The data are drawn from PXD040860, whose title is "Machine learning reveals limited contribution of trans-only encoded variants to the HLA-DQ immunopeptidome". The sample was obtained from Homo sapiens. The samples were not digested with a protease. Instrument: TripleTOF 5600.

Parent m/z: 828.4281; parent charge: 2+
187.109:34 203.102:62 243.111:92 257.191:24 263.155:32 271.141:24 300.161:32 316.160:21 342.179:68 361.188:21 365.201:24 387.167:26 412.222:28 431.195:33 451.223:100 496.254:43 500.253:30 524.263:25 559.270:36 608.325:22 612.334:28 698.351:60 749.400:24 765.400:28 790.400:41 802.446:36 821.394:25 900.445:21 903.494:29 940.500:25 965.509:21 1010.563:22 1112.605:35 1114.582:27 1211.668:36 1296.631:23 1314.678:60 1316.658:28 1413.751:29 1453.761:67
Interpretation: NQVSLTCLVKGFYPS (90%)
PTMs: none; Matched intensity: 37%; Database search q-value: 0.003
Annotated peaks: y2 = 203.10, b2 = 243.11, b3 = 342.18, internal-KGFY = 496.25, y6 = 698.35, b9-H2O = 940.50, y10 = 1114.58, y12 = 1314.68, y13 = 1413.75, b13 = 1453.76